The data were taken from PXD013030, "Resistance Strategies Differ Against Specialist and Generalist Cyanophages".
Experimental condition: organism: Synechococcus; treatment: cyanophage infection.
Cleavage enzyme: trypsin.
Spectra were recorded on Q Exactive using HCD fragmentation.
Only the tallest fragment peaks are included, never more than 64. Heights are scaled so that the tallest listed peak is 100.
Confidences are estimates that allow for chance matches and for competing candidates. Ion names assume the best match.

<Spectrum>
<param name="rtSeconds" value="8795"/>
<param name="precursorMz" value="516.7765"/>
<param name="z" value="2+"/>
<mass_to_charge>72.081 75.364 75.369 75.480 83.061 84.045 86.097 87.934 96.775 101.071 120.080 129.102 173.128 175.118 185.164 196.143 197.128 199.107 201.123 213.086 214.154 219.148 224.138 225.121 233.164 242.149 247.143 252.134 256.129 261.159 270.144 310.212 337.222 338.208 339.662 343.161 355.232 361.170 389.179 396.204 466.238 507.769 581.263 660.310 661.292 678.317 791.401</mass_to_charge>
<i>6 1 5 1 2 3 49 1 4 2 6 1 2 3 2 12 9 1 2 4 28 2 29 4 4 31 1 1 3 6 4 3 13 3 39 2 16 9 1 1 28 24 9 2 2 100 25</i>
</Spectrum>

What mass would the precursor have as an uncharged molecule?
Neutral mass = 2 × (m/z − 1.00728) = 1031.538 Da.

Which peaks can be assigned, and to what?
175.118 = y1 +R, 466.238 = y4 +GFS, 581.263 = y5 +D, 678.317 = y6 +P, 339.662 = y6++, 791.401 = y7 +I, 396.204 = y7++, 242.149 = b2 +QL, 355.232 = b3 +I, 660.310 = y6-H2O, 661.292 = y6-NH3, 224.138 = b2-H2O, 225.121 = b2-NH3, 337.222 = b3-H2O, 338.208 = b3-NH3, 101.071 = a1, 214.154 = a2, 507.769 = parent-H2O++, 213.086 = int. PD, 84.045 = imm Q-NH3, 86.097 = imm L/I, 120.080 = imm F

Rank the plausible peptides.
- QLIPDGFSR (confidence 99%)

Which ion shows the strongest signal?
m/z: 678.317 | Ion: y6 | Description: the last 6 residues (PDGFSR), charge 1+

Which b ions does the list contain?
b2 and b3.